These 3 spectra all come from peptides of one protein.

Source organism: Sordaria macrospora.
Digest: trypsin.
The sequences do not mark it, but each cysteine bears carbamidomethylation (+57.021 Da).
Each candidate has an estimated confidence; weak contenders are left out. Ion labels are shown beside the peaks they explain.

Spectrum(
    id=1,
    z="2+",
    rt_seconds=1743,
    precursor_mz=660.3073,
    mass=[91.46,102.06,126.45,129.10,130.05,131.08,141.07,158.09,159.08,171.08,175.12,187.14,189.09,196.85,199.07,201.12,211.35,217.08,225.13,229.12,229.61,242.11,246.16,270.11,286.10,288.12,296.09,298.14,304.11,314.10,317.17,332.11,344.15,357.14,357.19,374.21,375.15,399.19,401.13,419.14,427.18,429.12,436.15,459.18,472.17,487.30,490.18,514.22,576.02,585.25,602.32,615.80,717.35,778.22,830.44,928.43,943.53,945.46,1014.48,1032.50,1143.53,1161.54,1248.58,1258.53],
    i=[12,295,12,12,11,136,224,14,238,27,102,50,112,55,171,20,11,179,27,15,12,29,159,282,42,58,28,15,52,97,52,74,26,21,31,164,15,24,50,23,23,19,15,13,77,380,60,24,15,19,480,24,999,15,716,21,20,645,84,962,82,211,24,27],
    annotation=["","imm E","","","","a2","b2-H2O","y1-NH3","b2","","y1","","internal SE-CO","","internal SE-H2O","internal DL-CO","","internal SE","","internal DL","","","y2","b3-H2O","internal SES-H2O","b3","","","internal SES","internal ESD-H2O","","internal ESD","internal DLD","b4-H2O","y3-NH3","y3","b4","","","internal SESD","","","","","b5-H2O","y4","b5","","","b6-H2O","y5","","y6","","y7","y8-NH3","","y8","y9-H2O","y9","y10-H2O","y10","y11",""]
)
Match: ASESDLDDLQAR
Confidence: 0.99

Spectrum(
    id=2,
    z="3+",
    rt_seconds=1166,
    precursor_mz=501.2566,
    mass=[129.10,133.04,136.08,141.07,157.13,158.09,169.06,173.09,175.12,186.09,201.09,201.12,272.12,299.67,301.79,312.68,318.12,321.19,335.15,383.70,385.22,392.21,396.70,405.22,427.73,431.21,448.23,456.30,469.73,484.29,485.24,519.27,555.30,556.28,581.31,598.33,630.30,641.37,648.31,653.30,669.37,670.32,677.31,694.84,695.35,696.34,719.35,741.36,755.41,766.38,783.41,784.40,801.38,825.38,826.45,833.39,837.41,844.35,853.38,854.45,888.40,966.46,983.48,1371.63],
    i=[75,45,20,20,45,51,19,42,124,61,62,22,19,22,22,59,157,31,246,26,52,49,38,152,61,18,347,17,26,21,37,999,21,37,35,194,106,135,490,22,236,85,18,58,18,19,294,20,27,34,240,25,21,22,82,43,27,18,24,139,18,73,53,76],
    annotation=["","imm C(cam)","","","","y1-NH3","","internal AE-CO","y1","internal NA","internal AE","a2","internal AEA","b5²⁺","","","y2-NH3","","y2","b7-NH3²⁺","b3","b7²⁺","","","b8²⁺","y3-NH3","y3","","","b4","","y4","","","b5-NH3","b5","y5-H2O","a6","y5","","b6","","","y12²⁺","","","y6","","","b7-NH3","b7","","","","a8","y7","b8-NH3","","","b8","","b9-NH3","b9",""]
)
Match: IDRVNANAEAICR
Confidence: 0.99

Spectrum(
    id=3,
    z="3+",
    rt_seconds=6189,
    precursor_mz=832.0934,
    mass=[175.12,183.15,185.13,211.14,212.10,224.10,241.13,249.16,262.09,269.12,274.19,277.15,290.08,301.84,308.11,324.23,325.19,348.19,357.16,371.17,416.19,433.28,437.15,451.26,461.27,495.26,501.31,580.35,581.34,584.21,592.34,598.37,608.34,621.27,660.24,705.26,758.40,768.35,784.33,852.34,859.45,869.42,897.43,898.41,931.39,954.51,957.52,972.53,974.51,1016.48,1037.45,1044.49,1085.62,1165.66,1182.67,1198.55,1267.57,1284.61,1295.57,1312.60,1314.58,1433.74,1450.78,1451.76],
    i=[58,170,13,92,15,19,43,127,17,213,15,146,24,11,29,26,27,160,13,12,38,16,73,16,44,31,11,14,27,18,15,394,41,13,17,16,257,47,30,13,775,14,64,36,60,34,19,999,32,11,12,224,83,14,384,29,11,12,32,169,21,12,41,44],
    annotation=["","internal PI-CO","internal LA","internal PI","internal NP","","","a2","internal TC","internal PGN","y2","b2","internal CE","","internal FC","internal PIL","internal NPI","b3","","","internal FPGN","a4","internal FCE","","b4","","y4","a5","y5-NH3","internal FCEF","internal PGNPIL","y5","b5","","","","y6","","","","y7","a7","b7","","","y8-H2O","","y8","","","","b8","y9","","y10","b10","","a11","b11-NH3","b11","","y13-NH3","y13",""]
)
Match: YLALFCEFPGNPILTCPNLVR
Confidence: 0.99

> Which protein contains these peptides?
cystathionine gamma-synthase (SMACR_08318, A0A8S8ZR56).

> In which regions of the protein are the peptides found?
ASESDLDDLQAR (274-285), YLALFCEFPGNPILTCPNLVR (292-312), IDRVNANAEAICR (407-419).

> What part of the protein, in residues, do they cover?
The peptides cover 46 of the 540 residues, i.e. 9%.